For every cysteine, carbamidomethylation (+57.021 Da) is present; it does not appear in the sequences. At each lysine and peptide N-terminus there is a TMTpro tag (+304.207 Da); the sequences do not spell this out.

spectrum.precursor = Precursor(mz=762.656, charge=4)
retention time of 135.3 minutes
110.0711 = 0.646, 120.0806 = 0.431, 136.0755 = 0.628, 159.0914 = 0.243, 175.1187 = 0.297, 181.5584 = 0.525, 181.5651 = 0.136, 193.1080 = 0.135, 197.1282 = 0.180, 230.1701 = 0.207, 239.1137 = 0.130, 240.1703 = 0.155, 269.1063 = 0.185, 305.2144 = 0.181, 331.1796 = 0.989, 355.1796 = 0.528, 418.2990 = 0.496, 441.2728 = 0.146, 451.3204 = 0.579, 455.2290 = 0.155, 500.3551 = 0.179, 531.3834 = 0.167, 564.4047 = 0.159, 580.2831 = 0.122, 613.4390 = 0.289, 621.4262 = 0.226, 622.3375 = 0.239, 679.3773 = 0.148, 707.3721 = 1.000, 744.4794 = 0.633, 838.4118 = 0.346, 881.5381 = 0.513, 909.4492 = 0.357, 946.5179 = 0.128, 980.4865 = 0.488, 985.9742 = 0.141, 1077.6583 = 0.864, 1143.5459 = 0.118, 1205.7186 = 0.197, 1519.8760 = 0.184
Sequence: ICEMAAYFTHSNLQPVHMILVLR
Confidence: 99%
Alternatives: n/a
Modified residues: only the fixed ones
Chemical formula: C131[13C]7H220N34[15N]2O35S3
Share of listed intensity explained: 65%
Order taken from the database: C2-E3, F8-H10, S11-L13, P15-V16, L20-L22
Marked peaks:
mz,ion
110.0711,immonium H
120.0806,immonium F
136.0755,immonium Y
175.1187,y(1)
197.1282,int PV
239.1137,int TH
269.1063,int HM
305.2144,whole tag
418.2990,b(1)
441.2728,y(7)(2+)
500.3551,y(4)
613.4390,y(5)
679.3773,a(3)
707.3721,b(3)
744.4794,y(6)
838.4118,b(4)
881.5381,y(7)
909.4492,b(5)
980.4865,b(6)
985.9742,b(14)(2+)
1077.6583,y(9)
1143.5459,b(7)
1205.7186,y(10)
1519.8760,y(13)

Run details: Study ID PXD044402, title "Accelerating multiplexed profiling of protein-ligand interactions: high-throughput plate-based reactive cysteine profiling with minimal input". Sampled organism(s): Homo sapiens. The sample: strain: HEK293T; material: cell lysate; extract: DBIA-labelled cysteine peptides, streptavidin enrichment. Peptides were generated by digestion with trypsin. Instrument: Orbitrap Eclipse; fragmentation: HCD.